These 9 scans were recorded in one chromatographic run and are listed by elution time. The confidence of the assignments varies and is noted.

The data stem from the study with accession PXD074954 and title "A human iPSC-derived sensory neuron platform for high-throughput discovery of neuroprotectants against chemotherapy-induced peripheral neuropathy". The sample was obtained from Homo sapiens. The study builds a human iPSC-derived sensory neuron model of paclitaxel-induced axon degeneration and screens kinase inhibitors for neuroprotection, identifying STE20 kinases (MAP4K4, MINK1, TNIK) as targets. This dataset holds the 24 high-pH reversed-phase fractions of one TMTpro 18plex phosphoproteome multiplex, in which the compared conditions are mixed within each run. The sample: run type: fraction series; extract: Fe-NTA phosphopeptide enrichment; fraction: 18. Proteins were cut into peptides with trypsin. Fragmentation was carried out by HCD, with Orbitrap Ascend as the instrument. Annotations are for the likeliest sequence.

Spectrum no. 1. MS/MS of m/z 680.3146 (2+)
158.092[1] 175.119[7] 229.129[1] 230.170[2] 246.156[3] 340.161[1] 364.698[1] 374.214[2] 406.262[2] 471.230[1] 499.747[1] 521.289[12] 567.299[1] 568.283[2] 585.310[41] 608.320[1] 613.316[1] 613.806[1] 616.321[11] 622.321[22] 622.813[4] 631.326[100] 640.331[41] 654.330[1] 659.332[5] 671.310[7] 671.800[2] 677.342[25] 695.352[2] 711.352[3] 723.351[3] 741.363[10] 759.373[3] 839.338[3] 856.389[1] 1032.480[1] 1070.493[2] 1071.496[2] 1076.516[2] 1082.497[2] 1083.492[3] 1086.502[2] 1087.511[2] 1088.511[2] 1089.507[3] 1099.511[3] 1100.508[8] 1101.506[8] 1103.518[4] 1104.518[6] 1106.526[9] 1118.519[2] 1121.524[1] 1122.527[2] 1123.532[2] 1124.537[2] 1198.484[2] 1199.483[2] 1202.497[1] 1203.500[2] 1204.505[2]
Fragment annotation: 175.119 [y1]; 246.156 [y2]; 374.214 [y3]; 585.310 [y5]; 839.338 [y7]; 406.262 [b1]; 521.289 [b2]; 608.320 [b3]; 158.092 [y1-NH3]; 229.129 [y2-NH3]; 471.230 [y4-NH3]; 568.283 [y5-NH3]; 654.330 [y6-H3PO4]; 741.363 [y7-H3PO4]; 856.389 [y8-H3PO4]; 677.342 [b4-H3PO4]; 631.326 [precursor-H3PO4++]; 671.310 [precursor-H2O++]; 671.800 [precursor-NH3++]; 340.161 [internal PNQ]
Candidate sequences: {"(+304.21)-TDSS(+79.97)PNQAR": "99%"}
Monoisotopic mass: 1358.6152 Da
Measured neutral mass: 1358.615 Da

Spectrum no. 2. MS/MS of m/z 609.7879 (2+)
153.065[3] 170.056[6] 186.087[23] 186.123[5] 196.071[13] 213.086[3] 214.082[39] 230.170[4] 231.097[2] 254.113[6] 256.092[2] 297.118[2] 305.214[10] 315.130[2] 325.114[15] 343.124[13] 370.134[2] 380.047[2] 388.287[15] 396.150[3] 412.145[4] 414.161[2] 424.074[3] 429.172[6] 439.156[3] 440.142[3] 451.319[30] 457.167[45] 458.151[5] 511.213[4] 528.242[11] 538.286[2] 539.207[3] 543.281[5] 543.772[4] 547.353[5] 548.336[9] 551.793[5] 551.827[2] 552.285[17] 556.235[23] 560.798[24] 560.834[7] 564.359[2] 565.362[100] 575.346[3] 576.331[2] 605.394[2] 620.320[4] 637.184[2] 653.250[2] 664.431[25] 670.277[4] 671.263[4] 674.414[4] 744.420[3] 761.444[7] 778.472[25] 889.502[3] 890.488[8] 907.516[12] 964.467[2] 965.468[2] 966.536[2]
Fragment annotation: none made
Candidate sequences: not identified
Measured neutral mass: 1217.561 Da

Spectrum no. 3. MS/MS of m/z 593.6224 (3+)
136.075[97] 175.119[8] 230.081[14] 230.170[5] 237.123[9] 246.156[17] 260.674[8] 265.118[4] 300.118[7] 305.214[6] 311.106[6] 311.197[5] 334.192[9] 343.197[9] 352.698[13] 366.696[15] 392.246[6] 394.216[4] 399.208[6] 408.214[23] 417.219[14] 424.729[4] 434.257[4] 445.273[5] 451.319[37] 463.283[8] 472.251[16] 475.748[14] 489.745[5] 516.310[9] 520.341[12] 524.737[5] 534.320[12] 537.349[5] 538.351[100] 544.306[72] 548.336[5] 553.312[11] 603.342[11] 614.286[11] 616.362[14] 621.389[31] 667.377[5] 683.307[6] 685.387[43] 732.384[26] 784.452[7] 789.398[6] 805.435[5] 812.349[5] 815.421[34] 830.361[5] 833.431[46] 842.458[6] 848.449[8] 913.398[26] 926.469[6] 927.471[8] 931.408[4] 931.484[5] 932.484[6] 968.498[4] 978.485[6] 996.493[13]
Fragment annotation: 451.319 [y1]; 538.351 [y2]; 685.387 [y3]; 343.197 [y3++]; 848.449 [y4]; 424.729 [y4++]; 392.246 [b1]; 463.283 [b2]; 534.320 [b3]; 830.361 [b5]; 931.408 [b6]; 520.341 [y2-H2O]; 260.674 [y2-H2O++]; 621.389 [y3-CH4SO]; 667.377 [y3-H2O]; 311.197 [y3-CH4SO++]; 334.192 [y3-H2O++]; 784.452 [y4-CH4SO]; 931.484 [y5-H2O]; 445.273 [b2-H2O]; 516.310 [b3-H2O]; 603.342 [b4-H3PO4]; 683.307 [b4-H2O]; 732.384 [b5-H3PO4]; 812.349 [b5-H2O]; 833.431 [b6-H3PO4]; 913.398 [b6-H2O]; 996.493 [b7-H3PO4]; 237.123 [internal TY-CO]; 265.118 [internal TY]; 311.106 [internal YM(+15.99)]; 136.075 [immonium Y]; 305.214 [whole tag]
Candidate sequences: {"(+304.21)-SAAS(+79.97)ETYM(+15.99)SK(+304.21)": "65%", "(+304.21)-S(+79.97)AASETYM(+15.99)SK(+304.21)": "35%"}
Measured neutral mass: 1777.845 Da

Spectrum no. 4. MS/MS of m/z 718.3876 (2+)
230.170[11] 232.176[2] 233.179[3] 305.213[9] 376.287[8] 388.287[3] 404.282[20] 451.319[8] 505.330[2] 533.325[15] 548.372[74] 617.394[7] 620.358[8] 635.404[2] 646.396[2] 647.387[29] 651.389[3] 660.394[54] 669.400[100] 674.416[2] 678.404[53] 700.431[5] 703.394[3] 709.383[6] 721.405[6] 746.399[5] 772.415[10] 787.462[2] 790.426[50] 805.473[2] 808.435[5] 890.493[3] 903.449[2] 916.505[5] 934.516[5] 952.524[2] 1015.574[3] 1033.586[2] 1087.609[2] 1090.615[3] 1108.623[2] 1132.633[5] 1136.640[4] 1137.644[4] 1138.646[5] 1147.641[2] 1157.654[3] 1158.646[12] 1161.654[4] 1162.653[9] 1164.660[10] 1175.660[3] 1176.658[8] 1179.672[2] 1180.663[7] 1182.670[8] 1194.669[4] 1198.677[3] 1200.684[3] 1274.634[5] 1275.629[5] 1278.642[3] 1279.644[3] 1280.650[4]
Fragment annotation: 451.319 [y1]; 548.372 [y2]; 903.449 [y5]; 404.282 [b1]; 533.325 [b2]; 620.358 [b3]; 721.405 [b4]; 617.394 [y3-H3PO4]; 805.473 [y5-H3PO4]; 934.516 [y6-H3PO4]; 703.394 [b4-H2O]; 790.426 [b5-H3PO4]; 376.287 [a1]; 505.330 [a2]; 669.400 [precursor-H3PO4++]; 709.383 [precursor-H2O++]; 305.213 [whole tag]
Candidate sequences: {"(+304.21)-VESTS(+79.97)PK(+304.21)": "95%"}
Monoisotopic mass: 1434.7617 Da
Measured neutral mass: 1434.761 Da

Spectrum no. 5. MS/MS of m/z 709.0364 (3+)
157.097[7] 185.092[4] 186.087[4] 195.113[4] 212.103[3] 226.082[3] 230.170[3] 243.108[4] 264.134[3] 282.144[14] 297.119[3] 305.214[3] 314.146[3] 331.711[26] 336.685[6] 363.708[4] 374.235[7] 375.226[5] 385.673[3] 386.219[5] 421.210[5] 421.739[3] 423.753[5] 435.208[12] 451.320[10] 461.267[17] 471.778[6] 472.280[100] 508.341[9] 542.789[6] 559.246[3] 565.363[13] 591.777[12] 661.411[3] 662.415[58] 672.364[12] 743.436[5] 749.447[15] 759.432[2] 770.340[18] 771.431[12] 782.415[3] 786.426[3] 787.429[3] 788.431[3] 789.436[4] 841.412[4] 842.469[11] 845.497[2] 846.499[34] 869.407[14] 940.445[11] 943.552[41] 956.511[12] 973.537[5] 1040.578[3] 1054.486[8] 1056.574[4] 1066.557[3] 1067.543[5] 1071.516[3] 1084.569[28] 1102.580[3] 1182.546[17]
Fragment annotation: 451.320 [y1]; 508.341 [y2]; 565.363 [y3]; 662.415 [y4]; 331.711 [y4++]; 749.447 [y5]; 375.226 [y5++]; 846.499 [y6]; 423.753 [y6++]; 943.552 [y7]; 472.280 [y7++]; 559.246 [b2]; 770.340 [b4]; 869.407 [b5]; 940.445 [b6]; 1054.486 [b7]; 1182.546 [b8]; 461.267 [b2-H3PO4]; 672.364 [b4-H3PO4]; 771.431 [b5-H3PO4]; 842.469 [b6-H3PO4]; 956.511 [b7-H3PO4]; 1084.569 [b8-H3PO4]; 841.412 [a5]; 157.097 [internal SP-CO]; 185.092 [internal SP]; 186.087 [internal AN]; 195.113 [internal PP]; 212.103 [internal PN]; 243.108 [internal NQ]; 264.134 [internal PPS-H2O]; 282.144 [internal PPS]; 314.146 [internal ANQ]; 305.214 [whole tag]
Candidate sequences: {"(+304.21)-S(+79.97)SPNVANQPPSPGGK(+304.21)": "65%", "(+304.21)-SS(+79.97)PNVANQPPSPGGK(+304.21)": "30%"}
Measured neutral mass: 2124.087 Da

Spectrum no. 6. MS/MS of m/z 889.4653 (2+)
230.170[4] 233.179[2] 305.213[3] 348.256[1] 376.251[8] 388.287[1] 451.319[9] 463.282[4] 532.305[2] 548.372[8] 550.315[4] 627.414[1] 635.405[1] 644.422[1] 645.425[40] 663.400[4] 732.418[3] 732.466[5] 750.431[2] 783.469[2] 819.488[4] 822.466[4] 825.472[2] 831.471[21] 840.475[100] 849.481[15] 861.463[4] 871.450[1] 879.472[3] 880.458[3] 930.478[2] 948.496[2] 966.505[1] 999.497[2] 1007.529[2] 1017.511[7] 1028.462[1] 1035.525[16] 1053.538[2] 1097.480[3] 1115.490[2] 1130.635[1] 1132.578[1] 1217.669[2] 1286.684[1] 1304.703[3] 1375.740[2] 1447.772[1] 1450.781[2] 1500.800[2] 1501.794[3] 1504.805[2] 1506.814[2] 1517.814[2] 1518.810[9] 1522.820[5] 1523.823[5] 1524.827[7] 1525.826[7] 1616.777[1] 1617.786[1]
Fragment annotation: 451.319 [y1]; 548.372 [y2]; 645.425 [y3]; 376.251 [b1]; 463.282 [b2]; 550.315 [b3]; 663.400 [b4]; 750.431 [b5]; 879.472 [b6]; 966.505 [b7]; 627.414 [y3-H2O]; 1130.635 [y8-H3PO4]; 1217.669 [y9-H3PO4]; 1304.703 [y10-H3PO4]; 532.305 [b3-H2O]; 732.418 [b5-H2O]; 861.463 [b6-H2O]; 948.496 [b7-H2O]; 1035.525 [b8-H3PO4]; 1115.490 [b8-H2O]; 1132.578 [b9-H3PO4]; 348.256 [a1]; 635.405 [a4]; 840.475 [precursor-H3PO4++]; 880.458 [precursor-H2O++]; 305.213 [whole tag]
Candidate sequences: {"(+304.21)-ASSLSESS(+79.97)PPK(+304.21)": "50%", "(+304.21)-ASSLS(+79.97)ESSPPK(+304.21)": "30%", "(+304.21)-ASSLSES(+79.97)SPPK(+304.21)": "15%"}
Measured neutral mass: 1776.916 Da

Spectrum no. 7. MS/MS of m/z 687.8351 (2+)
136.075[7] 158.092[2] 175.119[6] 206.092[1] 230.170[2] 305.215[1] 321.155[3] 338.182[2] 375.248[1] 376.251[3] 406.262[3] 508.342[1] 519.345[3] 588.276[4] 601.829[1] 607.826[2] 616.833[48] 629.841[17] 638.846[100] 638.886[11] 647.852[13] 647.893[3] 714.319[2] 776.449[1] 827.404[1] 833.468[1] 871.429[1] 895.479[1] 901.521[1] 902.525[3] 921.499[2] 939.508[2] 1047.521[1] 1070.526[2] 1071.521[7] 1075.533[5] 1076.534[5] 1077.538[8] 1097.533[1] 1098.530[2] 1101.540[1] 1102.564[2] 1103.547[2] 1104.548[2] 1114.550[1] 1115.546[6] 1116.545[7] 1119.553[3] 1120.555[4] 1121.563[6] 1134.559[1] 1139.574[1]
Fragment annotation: 175.119 [y1]; 338.182 [y2]; 588.276 [y4]; 406.262 [b1]; 519.345 [b2]; 158.092 [y1-NH3]; 321.155 [y2-NH3]; 871.429 [y7-H3PO4]; 776.449 [b5-H3PO4]; 939.508 [b6-H3PO4]; 1102.564 [b7-H3PO4]; 638.846 [precursor-H3PO4++]; 136.075 [immonium Y]; 305.215 [whole tag]
Candidate sequences: {"(+304.21)-TITS(+79.97)SYYR": "70%", "(+304.21)-TIT(+79.97)SSYYR": "25%"}
Measured neutral mass: 1373.656 Da

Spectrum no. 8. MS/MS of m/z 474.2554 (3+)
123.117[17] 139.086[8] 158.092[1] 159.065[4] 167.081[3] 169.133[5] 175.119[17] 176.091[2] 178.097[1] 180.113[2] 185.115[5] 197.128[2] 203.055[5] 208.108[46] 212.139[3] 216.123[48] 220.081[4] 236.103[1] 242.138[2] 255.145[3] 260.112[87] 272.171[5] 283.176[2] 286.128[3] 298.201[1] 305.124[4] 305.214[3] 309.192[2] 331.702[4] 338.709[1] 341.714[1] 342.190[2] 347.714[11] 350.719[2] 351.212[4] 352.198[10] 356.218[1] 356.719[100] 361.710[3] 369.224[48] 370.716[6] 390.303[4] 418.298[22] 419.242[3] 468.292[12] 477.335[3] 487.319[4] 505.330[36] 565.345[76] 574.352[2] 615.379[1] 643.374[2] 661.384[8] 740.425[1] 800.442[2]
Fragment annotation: 175.119 [y1]; 272.171 [y2]; 369.224 [y3]; 185.115 [y3++]; 468.292 [y4]; 565.345 [y5]; 283.176 [y5++]; 331.702 [y6++]; 418.298 [b1]; 505.330 [b2]; 158.092 [y1-NH3]; 255.145 [y2-NH3]; 351.212 [y3-H2O]; 352.198 [y3-NH3]; 487.319 [b2-H2O]; 574.352 [b3-H2O]; 661.384 [b4-H3PO4]; 390.303 [a1]; 477.335 [a2]; 169.133 [internal PV-CO]; 197.128 [internal PV]; 305.214 [whole tag]
Candidate sequences: {"(+304.21)-LSSS(+79.97)PPVPPR": "85%", "(+304.21)-LSS(+79.97)SPPVPPR": "10%"}
Monoisotopic mass: 1419.7448 Da
Measured neutral mass: 1419.744 Da

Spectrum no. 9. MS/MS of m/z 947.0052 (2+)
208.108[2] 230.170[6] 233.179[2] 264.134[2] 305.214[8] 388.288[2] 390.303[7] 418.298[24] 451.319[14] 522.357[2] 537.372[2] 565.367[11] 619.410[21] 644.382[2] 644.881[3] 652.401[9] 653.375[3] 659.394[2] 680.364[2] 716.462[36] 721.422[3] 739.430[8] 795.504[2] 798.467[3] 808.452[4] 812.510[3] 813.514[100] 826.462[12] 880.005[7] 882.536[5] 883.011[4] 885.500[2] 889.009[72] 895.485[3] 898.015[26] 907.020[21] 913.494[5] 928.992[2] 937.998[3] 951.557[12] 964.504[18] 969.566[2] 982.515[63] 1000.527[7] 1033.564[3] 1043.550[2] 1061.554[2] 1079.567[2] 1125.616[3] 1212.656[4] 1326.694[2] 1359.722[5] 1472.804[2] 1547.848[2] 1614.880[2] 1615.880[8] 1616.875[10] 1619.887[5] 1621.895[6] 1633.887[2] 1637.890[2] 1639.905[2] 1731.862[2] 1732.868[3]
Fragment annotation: 451.319 [y1]; 522.357 [y2]; 619.410 [y3]; 716.462 [y4]; 813.514 [y5]; 418.298 [b1]; 565.367 [b2]; 652.401 [b3]; 739.430 [b4]; 826.462 [b5]; 913.494 [b6]; 882.536 [y6-H3PO4]; 969.566 [y7-H3PO4]; 721.422 [b4-H2O]; 808.452 [b5-H2O]; 895.485 [b6-H2O]; 982.515 [b7-H3PO4]; 1079.567 [b8-H3PO4]; 390.303 [a1]; 537.372 [a2]; 798.467 [a5]; 885.500 [a6]; 898.015 [precursor-H3PO4++]; 937.998 [precursor-H2O++]; 305.214 [whole tag]
Candidate sequences: {"(+304.21)-LFSSSSS(+79.97)PPPAK(+304.21)": "99%"}
Monoisotopic mass: 1891.9942 Da
Measured neutral mass: 1891.996 Da